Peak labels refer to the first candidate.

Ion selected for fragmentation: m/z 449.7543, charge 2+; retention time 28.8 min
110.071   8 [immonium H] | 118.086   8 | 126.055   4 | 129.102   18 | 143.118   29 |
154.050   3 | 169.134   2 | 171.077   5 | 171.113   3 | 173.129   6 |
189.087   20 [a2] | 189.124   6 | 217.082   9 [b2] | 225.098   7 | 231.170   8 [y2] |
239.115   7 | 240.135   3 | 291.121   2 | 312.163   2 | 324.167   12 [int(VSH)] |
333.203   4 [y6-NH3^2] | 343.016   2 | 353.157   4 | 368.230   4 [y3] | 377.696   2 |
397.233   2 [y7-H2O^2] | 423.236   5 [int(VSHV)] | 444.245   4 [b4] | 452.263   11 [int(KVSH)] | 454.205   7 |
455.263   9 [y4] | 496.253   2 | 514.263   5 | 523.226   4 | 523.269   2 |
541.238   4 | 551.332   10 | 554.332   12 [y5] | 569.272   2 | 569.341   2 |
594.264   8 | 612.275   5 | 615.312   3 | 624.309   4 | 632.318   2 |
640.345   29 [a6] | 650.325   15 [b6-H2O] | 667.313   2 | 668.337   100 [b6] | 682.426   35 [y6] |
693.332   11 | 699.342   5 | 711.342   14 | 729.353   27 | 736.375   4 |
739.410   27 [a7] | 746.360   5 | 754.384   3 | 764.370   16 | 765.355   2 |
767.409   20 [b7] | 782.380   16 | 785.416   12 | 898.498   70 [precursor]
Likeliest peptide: SEKVSHVL (very high)
Calculated monoisotopic mass: 897.4920 Da
Backbone bonds with an ion: 6 of 7
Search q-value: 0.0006
From protein: Talin-1 (TLN1, Q9Y490)
Position in protein: 1958-1965
Taxon: Homo sapiens
Precursor neutral mass: 897.494 Da
Residues whose order the peaks leave open: S1-E2

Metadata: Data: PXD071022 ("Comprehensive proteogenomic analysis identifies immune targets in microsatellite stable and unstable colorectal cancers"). Species: Homo sapiens. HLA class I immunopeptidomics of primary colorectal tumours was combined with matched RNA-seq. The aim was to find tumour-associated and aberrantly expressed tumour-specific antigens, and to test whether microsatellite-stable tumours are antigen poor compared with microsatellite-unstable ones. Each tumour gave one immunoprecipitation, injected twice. Conditions of this sample: material: primary tumor tissue (colon); clinical group: colorectal adenocarcinoma; extract: HLA class I peptides (W6/32 immunoprecipitation). The spectra come from peptides that were not subjected to protease digestion. Data acquired on Orbitrap Ascend.